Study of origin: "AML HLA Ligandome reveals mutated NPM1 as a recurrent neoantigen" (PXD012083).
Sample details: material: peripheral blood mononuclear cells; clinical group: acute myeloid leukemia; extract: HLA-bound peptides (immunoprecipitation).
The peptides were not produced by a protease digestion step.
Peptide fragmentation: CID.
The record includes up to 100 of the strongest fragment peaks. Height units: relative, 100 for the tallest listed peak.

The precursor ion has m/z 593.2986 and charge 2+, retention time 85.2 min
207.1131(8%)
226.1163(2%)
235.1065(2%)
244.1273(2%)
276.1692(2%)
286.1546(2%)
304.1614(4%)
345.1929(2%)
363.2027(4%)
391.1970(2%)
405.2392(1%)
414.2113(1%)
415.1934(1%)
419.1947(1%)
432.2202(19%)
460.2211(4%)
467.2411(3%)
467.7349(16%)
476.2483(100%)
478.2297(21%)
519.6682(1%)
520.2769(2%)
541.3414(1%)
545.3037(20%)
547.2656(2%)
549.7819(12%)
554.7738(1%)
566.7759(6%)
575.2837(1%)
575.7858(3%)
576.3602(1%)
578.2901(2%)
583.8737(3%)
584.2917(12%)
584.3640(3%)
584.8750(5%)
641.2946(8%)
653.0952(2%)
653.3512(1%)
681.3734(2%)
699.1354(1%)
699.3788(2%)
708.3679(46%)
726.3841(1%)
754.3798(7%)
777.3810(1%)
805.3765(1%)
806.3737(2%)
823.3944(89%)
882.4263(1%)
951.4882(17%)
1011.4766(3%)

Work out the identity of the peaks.
207.11 -> a2, 235.11 -> b2, 244.13 -> int KD, 276.17 -> int FK, 286.15 -> y2-H2O, 304.16 -> y2, 345.19 -> b3-H2O, 363.20 -> b3, 391.20 -> int FKD, 414.21 -> y3-H2O, 415.19 -> y3-NH3, 432.22 -> y3, 460.22 -> b4-H2O, 467.24 -> y7-H2O^2, 467.73 -> y7-NH3^2, 476.25 -> y7^2, 478.23 -> b4, 520.28 -> int KDYI, 545.30 -> y4, 549.78 -> y8^2, 584.29 -> precursor-H2O^2, 641.29 -> b5, 708.37 -> y5, 726.38 -> a6, 754.38 -> b6, 805.38 -> y6-H2O, 806.37 -> y6-NH3, 823.39 -> y6, 951.49 -> y7, 1011.48 -> b8

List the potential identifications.
SFKDYIQER - 0.99